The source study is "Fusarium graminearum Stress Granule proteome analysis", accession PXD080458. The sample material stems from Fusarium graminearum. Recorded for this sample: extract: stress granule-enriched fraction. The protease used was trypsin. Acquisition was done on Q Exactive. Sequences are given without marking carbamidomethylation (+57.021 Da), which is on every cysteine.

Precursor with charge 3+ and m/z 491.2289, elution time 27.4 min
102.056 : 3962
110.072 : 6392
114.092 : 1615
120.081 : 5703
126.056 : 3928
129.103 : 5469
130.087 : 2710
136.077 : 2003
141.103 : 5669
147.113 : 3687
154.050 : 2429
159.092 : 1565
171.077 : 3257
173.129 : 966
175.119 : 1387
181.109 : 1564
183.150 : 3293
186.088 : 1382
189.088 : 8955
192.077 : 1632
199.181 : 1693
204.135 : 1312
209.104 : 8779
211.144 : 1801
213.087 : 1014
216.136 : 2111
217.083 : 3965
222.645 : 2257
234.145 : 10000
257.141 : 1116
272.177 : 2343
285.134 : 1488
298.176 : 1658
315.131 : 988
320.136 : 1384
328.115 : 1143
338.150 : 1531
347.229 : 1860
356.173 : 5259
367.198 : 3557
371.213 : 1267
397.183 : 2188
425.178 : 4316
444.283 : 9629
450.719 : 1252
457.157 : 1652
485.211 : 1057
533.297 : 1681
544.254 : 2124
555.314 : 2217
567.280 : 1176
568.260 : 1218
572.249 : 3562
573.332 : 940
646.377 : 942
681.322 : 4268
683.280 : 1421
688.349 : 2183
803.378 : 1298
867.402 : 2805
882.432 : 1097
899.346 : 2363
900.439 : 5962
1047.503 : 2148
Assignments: y1 at 147.113; y2 at 234.145; y3 at 347.229; y4 at 444.283; y4++ at 222.645; y5 at 573.332; y6 at 688.349; y7 at 803.378; y8 at 900.439; y8++ at 450.719; y9 at 1047.503; b2 at 217.083; b4 at 425.178; b5 at 572.249; b8 at 899.346; y1-H2O at 129.103; y1-NH3 at 130.087; y2-H2O at 216.136; y5-H2O at 555.314; y8-H2O at 882.432; a2 at 189.088; a4 at 397.183; a5 at 544.254; internal AH-CO at 181.109; internal PI-CO at 183.150; internal AH at 209.104; internal PI at 211.144; internal PD at 213.087; internal HF-CO at 257.141; internal HF at 285.134; internal PIS at 298.176; internal PDD at 328.115; internal AHF at 356.173; internal PDDE at 457.157; imm E at 102.056; imm H at 110.072; imm F at 120.081
Best candidate: SEAHFPDDEPISK, almost certain, 99%
Calculated mass: 1470.6627 Da
Precursor mass error: +1.5 ppm
From protein: 4-hydroxyphenylpyruvate dioxygenase (FUG_LOCUS355963, A0A2H3FGZ3)
Position in protein: 102-114
Precursor neutral mass: 1470.665 Da
Residues whose order the peaks leave open: S1-E2, A3-H4
Probably co-isolated: IWNAEYGK (2+), giving y2 at 204.135; y3 at 367.198; y5 at 567.280; y6 at 681.322; y7 at 867.402